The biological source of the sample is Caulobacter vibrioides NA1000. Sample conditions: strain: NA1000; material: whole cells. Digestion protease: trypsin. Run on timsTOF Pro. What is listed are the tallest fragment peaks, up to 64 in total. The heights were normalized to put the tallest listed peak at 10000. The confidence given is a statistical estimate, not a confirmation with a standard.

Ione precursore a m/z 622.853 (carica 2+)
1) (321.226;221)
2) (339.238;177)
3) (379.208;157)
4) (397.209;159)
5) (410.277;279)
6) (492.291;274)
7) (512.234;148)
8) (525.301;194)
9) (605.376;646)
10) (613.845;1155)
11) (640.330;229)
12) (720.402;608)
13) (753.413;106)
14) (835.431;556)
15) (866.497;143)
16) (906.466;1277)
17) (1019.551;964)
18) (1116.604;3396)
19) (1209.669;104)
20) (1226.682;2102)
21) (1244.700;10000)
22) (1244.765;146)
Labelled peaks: p 1244.70 | y10 1116.60 | y8 906.47 | p-18^2+ 613.85 | y9 1019.55 | y5 605.38 | y6 720.40 | y7 835.43 | b4 410.28 | y4 492.29 | b6 640.33 | b3-18 321.23 | b5 525.30 | b3 339.24 | int PLAD 397.21 | y3 379.21 | int PLADD 512.23 | b8 866.50 | b7 753.41
Possible identities:
#1 KPLADDILFGR [almost certain, 99%]
Bonds covered: 8 of 10 | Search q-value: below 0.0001 | Organism: Caulobacter vibrioides